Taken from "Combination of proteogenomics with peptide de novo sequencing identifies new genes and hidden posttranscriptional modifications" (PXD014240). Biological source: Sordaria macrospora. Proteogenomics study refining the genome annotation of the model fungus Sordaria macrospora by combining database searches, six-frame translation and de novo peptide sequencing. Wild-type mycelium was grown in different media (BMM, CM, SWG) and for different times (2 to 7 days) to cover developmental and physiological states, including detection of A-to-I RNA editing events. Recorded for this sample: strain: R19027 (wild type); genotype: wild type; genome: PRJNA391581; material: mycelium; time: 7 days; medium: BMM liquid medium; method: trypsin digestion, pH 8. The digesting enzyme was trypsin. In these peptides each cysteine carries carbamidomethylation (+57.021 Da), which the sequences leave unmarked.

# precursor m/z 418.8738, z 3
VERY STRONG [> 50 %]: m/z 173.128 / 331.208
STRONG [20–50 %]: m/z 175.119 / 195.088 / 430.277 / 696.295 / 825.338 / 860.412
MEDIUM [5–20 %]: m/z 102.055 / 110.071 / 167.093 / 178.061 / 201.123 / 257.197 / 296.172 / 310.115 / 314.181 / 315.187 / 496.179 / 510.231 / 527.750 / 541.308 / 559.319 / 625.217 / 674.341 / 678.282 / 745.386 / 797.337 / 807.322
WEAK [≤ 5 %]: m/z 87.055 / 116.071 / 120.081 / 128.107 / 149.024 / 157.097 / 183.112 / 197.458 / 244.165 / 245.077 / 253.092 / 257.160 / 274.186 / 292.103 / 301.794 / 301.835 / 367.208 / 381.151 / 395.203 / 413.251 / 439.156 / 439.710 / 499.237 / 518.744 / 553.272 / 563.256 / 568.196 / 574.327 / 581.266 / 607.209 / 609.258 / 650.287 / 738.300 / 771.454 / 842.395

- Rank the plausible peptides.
  SLGHDADEVGVR (99%)

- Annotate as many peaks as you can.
  175.119 -> y1 | 274.186 -> y2 | 331.208 -> y3 | 430.277 -> y4 | 559.319 -> y5 | 674.341 -> y6 | 745.386 -> y7 | 860.412 -> y8 | 499.237 -> y9²⁺ | 527.750 -> y10²⁺ | 201.123 -> b2 | 395.203 -> b4 | 510.231 -> b5 | 581.266 -> b6 | 696.295 -> b7 | 825.338 -> b8 | 257.160 -> y2-NH3 | 314.181 -> y3-NH3 | 413.251 -> y4-NH3 | 541.308 -> y5-H2O | 842.395 -> y8-H2O | 518.744 -> y10-H2O²⁺ | 183.112 -> b2-H2O | 563.256 -> b6-H2O | 678.282 -> b7-H2O | 807.322 -> b8-H2O | 173.128 -> a2 | 367.208 -> a4 | 553.272 -> a6 | 797.337 -> a8 | 157.097 -> int. VG | 167.093 -> int. GH-CO | 195.088 -> int. GH | 245.077 -> int. DE | 253.092 -> int. HD | 310.115 -> int. GHD | 381.151 -> int. GHDA | 439.156 -> int. HDAD | 102.055 -> imm E | 110.071 -> imm H

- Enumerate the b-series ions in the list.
  b2, b4, b5, b6, b7 and b8.

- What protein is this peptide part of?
  Probable vacuolar protein sorting-associated protein 16 homolog (SMACR_00085, A0A8S8ZK09), residues 125 to 136.

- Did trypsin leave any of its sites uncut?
  No missed cleavages.